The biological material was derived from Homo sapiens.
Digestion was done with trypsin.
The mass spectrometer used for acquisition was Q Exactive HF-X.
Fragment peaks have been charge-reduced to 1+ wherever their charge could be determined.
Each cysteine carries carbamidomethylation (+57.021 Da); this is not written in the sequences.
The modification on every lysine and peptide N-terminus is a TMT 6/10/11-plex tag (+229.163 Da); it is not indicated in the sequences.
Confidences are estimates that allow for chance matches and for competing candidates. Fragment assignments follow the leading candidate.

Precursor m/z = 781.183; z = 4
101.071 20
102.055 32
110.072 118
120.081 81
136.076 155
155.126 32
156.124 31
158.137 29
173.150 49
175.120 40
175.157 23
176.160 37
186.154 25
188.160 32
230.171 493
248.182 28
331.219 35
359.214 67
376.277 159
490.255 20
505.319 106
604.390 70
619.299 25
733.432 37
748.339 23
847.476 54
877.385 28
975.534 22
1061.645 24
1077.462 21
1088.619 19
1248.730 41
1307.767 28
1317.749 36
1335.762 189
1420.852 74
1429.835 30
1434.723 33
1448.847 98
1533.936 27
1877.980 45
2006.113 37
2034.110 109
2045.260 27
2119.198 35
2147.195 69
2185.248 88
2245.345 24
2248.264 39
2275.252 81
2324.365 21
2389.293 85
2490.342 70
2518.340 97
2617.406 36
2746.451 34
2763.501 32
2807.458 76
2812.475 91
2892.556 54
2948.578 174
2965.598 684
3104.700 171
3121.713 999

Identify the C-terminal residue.
Lysine (K)

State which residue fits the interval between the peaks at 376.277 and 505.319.
Subtraction gives 129.042, which matches the residue mass of glutamate (E) (129.043).

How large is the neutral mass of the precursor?
The neutral mass is 3120.703 Da, from (m/z − 1.00728) × 4.

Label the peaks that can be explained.
Imm-Q at 101.071 | Imm-E at 102.055 | intact tag at 230.171 | a1 at 331.219 | b1 at 359.214 | y1 at 376.277 | b2 at 490.255 | y2 at 505.319 | y3 at 604.390 | b3 at 619.299 | y4 at 733.432 | b4 at 748.339 | y5 at 847.476 | b5 at 877.385 | y6 at 975.534 | b7 at 1077.462 | y7 at 1088.619 | b8 at 1434.723 | a11 at 2006.113 | b11 at 2034.110 | y11 at 2045.260 | a12 at 2119.198 | b12 at 2147.195 | y13 at 2245.345 | b13 at 2275.252 | b14 at 2389.293 | a15 at 2490.342 | b15 at 2518.340 | b16 at 2617.406 | b17 at 2746.451 | y17 at 2763.501 | prec at 3121.713

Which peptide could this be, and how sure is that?
EMEEEAEKLKELQNEVEK
Match confidence: very strong

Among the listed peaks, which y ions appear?
y1, y2, y3, y4, y5, y6, y7, y11, y13 and y17.

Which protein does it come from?
Polyadenylate-binding protein 2 (PABPN1, Q86U42), residues 128 to 145 (shared; other genes: 1).

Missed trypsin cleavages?
The count is 2, after K8 and K10.

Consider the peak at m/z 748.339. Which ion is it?
m/z 748.339 is labelled b4, which refers to the first 4 residues (EMEE), charge 1+.